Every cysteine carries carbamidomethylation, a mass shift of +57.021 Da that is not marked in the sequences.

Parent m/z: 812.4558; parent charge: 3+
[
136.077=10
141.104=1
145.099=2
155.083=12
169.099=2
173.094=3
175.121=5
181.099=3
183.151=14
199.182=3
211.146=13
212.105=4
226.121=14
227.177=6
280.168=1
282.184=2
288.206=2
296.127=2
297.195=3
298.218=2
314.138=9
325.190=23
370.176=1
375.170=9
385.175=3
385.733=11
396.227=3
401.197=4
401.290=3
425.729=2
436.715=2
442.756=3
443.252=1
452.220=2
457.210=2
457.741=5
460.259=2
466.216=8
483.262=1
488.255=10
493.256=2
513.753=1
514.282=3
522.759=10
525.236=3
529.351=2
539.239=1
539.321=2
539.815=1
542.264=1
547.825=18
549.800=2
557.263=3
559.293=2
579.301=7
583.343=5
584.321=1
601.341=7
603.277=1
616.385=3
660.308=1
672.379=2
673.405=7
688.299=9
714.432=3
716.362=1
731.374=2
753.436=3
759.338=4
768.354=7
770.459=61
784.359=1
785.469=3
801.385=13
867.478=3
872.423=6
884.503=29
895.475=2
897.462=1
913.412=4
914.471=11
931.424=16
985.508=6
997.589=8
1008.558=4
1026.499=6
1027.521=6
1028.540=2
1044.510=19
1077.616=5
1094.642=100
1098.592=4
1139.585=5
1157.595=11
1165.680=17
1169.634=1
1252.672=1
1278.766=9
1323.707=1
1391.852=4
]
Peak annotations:
136.077	imm. Y
141.104	internal-AP-CO
145.099	a2
155.083	b2-H2O
169.099	internal-AP
173.094	b2
175.121	y1
183.151	internal-PL-CO
199.182	internal-II-CO
211.146	internal-PL
212.105	internal-PN
226.121	b3-H2O
227.177	internal-II
282.184	internal-LAP
288.206	y2
296.127	internal-PTD-H2O
314.138	internal-PTD
325.190	internal-PLN
370.176	internal-PGSQ
375.170	internal-PNY
385.175	internal-APTD
385.733	y7++
396.227	internal-APLN
401.290	y3
442.756	y8++
483.262	internal-PGSQL
488.255	internal-PNYI
525.236	internal-PTDPN
529.351	y4
547.825	y10++
557.263	b6
583.343	y11++
601.341	internal-PNYII
616.385	y5
673.405	y6
688.299	internal-PTDPNY
753.436	y7-NH3
768.354	b8
770.459	y7
867.478	y8-NH3
884.503	y8
913.412	b9-H2O
931.424	b9
997.589	y9
1026.499	b10-H2O
1044.510	b10
1077.616	y10-NH3
1094.642	y10
1139.585	b11-H2O
1157.595	b11
1165.680	y11
1252.672	b12-H2O
1278.766	y12
1323.707	b13-H2O
1391.852	y13
Call: ATAPTDPNYIILAPLNPGSQLLR 99%
Mods: none | Theoretical neutral mass: 2434.3220 Da | Protein match: Regulator of G-protein signaling 3 (RGS3, P49796) | Position in protein: 460-482 | Protein's organism: Homo sapiens

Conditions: Origin (species): Homo sapiens. Proteins were cut into peptides with trypsin. The experiment used HCD for fragmentation.